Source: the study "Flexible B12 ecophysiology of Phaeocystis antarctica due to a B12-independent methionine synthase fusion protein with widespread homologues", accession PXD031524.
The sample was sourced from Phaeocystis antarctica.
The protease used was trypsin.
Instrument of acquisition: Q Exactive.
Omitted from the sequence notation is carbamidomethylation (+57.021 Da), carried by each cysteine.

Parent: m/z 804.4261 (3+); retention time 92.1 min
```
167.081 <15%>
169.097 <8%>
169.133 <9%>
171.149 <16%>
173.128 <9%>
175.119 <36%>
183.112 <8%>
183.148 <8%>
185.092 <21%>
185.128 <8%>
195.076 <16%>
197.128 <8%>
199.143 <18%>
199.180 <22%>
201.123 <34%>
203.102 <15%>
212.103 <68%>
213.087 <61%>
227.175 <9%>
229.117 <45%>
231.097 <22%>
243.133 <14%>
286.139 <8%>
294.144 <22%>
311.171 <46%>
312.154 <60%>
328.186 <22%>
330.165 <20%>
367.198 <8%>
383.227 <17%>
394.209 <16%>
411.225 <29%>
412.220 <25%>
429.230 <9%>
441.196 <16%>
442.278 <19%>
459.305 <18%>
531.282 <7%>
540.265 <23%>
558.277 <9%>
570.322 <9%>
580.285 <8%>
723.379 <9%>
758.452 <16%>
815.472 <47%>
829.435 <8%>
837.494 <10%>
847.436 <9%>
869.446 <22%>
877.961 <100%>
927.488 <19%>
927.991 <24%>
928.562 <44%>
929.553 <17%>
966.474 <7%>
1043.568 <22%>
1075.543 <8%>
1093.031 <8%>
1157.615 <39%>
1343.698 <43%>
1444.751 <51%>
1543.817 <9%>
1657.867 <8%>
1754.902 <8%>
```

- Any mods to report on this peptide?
  None to report.

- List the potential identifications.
  ETVVEVPNVTWNDIGGLEGVKR (confident)

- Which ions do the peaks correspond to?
    877.961 y16(2+)
  212.103 PN internal
  213.087 b2-H2O
  312.154 b3-H2O
  1444.751 y13
  815.472 y8
  311.171 VPN internal
  229.117 VE internal
  928.562 y9
  1343.698 y12
  1157.615 y11
  175.119 y1
  201.123 TV internal
  411.225 b4-H2O
  412.220 PNVT internal
  927.991 y17(2+)+i
  540.265 b5-H2O
  328.186 VVE internal
  231.097 b2
  869.446 y16-NH3(2+)
  330.165 b3
  442.278 y4-NH3
  927.488 y17(2+)
  199.143 VV internal
  459.305 y4
  171.149 VV-CO internal
  758.452 y7
  203.102 a2
  243.133 LE internal
  1543.817 y14
  169.133 VP-CO internal
  173.128 TV-CO internal
  429.230 b4
  558.277 b5
  197.128 VP internal
  1657.867 y15
  829.435 y15(2+)
  286.139 DIG internal
  1754.902 y16
  183.112 TV-H2O internal

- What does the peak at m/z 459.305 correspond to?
  What appears at m/z 459.305 is y4, namely the last 4 residues (GVKR), charge 1+.

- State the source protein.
  AAA+ ATPase domain-containing protein (PANT1444_LOCUS8165, A0A7S0EFU5), residues 106 to 127 (other genes whose proteins hold it: 1).

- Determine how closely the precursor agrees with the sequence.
  From the calculated m/z, 804.4237, an error of +3.0 ppm follows.